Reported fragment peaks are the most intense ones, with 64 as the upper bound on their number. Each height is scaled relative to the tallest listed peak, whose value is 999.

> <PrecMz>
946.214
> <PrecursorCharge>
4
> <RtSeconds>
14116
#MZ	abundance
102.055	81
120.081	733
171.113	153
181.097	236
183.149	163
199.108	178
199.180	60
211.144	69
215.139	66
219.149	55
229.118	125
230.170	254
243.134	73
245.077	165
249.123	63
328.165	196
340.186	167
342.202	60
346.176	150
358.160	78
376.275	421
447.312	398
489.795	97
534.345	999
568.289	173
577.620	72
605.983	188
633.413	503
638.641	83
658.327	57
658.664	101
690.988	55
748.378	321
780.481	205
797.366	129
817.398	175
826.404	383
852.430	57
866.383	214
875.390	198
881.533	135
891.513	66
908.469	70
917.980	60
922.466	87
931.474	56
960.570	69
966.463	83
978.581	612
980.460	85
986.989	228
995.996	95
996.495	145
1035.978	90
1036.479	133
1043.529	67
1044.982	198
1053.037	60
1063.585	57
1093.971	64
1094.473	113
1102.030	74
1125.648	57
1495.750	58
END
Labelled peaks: 376.275 [y(1)], 447.312 [y(2)], 534.345 [y(3)], 633.413 [y(4)], 780.481 [y(5)], 881.533 [y(6)], 978.581 [y(7)], 489.795 [y(7)(2+)], 1125.648 [y(8)], 1063.585 [b(5)], 797.366 [b(9)(2+)], 1093.971 [b(14)(2+)], 960.570 [y(7)-18], 1495.750 [b(9)-98], 748.378 [b(9)-98(2+)], 875.390 [b(11)-98(2+)], 980.460 [b(13)-98(2+)], 1044.982 [b(14)-98(2+)], 171.113 [int(PT-28)], 181.097 [int(PT-18)], 183.149 [int(PI-28)], 199.108 [int(PT)], 211.144 [int(PI)], 215.139 [int(IE-28)], 229.118 [int(ID)], 243.134 [int(IE)], 245.077 [int(DE)], 249.123 [int(TF)], 328.165 [int(FPT-18)], 340.186 [int(PIE)], 342.202 [int(IID)], 346.176 [int(FPT)], 358.160 [int(IDE)], 102.055 [immonium E], 120.081 [immonium F], 230.170 [whole tag], 1094.473 [b(14)(2+) iso1]
Best hit: (+229.16)-MK(+229.16)ESET(+79.97)FSDSS(+79.97)PIEIIDEFPTFVSAK(+229.16), toss-up, 50% or (+229.16)-MK(+229.16)ESETFS(+79.97)DSS(+79.97)PIEIIDEFPTFVSAK(+229.16), long shot, 30% or (+229.16)-MK(+229.16)ESET(+79.97)FSDS(+79.97)SPIEIIDEFPTFVSAK(+229.16), long shot, 10% or (+229.16)-MK(+229.16)ESETFS(+79.97)DS(+79.97)SPIEIIDEFPTFVSAK(+229.16), long shot, 5%
The peaks do not settle the modification site.
Protein match: Reticulon-4 (Rtn4, Q99P72) | Residues: 829-854 | Taxon: Mus musculus

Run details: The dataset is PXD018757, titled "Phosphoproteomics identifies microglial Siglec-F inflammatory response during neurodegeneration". Sample origin: Mus musculus. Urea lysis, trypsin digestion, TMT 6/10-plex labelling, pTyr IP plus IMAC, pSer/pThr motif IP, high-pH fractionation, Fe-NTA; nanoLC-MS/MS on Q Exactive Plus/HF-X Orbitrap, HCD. Sample conditions: method: TMT labelled, phosphopeptide enrichment, LC-MS/MS. Digested with trypsin. Fragmentation method: HCD.